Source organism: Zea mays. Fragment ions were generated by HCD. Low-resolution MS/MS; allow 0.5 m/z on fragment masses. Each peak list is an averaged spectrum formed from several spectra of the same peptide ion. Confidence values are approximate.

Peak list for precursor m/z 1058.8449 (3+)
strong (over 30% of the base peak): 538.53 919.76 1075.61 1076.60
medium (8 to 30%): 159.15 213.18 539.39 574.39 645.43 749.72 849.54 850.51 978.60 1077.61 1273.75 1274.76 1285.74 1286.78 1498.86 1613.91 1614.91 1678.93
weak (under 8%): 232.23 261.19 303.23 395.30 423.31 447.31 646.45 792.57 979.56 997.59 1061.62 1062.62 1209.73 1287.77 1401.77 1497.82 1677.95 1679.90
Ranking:
1) FLWVM(ox)RPDIVSSDDPDPLPEGFAEAAAGR, probability 0.98
Calculated mass: 3173.5128 Da
Intensity explained: 73%
Backbone bonds with an ion: 13 of 28
Annotated peaks: {"y_2": 232.23, "y_3": 303.23, "y_6": 574.39, "y_7": 645.43, "y_8": 792.57, "y_10": 978.60, "y_11": 1075.61, "y_11(2+)": 538.53, "y_13": 1285.74, "y_15": 1497.82, "y_15(2+)": 749.72, "b_2": 261.19, "b_3": 447.31, "b_8": 1061.62, "b_10": 1273.75, "b_14": 1677.95, "y_9 or b_6": 849.54, "imm W": 159.15, "y_7 M+1": 646.45, "y_10 M+1": 979.56, "y_11 M+1": 1076.60, "b_10 M+1": 1274.76, "y_13 M+1": 1286.78, "b_14 M+1": 1678.93}